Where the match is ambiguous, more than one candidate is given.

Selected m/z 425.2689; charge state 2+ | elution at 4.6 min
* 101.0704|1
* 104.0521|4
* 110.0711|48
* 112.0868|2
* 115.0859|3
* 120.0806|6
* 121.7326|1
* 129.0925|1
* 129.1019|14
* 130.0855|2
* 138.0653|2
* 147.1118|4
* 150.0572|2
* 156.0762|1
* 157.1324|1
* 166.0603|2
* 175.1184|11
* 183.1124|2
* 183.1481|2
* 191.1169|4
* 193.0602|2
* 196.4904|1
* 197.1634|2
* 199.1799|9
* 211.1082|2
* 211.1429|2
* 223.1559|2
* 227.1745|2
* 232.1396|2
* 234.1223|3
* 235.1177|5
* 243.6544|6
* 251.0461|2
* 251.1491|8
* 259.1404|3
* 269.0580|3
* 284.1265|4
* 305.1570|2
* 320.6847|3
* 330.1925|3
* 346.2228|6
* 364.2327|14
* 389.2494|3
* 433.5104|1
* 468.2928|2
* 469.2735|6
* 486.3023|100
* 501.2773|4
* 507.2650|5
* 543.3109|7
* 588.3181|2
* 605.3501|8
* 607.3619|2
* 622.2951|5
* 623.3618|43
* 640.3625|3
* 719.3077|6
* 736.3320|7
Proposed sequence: ILHPLTR, moderate
Ions assigned: 175.12 y1, 389.25 y3, 486.30 y4, 243.65 y4^2+, 623.36 y5, 227.17 b2, 364.23 b3, 259.14 y2-NH3, 468.29 y4-H2O, 469.27 y4-NH3, 605.35 y5-H2O, 346.22 b3-H2O, 199.18 a2, 183.15 int. PL-CO, 211.14 int. PL, 223.16 int. LH-CO, 235.12 int. HP, 251.15 int. LH, 110.07 imm H, 112.09 imm R-NH3

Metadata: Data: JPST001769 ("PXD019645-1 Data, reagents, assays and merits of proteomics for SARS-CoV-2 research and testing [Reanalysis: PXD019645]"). The proteins were cleaved with trypsin. The instrument was Orbitrap Fusion Lumos.